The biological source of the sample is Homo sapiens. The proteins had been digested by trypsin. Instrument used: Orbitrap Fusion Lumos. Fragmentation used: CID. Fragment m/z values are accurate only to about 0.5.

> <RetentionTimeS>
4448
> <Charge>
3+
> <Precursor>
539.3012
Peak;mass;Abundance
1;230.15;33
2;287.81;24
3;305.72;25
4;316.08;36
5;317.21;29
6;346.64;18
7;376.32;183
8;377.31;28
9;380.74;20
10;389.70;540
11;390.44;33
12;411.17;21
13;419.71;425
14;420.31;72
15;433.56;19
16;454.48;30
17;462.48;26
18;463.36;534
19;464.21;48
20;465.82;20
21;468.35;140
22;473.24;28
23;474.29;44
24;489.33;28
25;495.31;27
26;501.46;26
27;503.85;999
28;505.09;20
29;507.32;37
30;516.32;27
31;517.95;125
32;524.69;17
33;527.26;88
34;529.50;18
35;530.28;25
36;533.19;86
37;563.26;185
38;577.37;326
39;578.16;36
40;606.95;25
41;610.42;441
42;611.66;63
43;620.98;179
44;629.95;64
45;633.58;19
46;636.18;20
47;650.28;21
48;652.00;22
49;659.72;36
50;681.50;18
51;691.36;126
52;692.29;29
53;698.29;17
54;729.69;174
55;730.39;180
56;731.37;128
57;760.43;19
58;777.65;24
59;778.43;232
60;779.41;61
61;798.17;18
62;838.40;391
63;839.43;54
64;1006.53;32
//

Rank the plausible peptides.
(+229.16)-YGIQM(+15.99)PAFSK(+229.16) (confident)

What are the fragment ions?
y(3)++	305.72
y(1)	376.32
y(1) 13C	377.31
y(5)++	389.70
b(5)++	419.71
y(2) or y(6)++	463.36
b(6)++	468.35
b(7)++	503.85
y(7)++	527.26
precursor-H2O+++	533.19
b(3)	563.26
b(8)++	577.37
y(3)	610.42
b(9)++	620.98
b(4)	691.36
b(4) 13C	692.29
y(5)	778.43
y(5) 13C	779.41
b(5)	838.40
b(5) 13C	839.43
b(7)	1006.53

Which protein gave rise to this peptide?
Ras GTPase-activating-like protein IQGAP1 (IQGAP1, P46940), residues 192 to 201.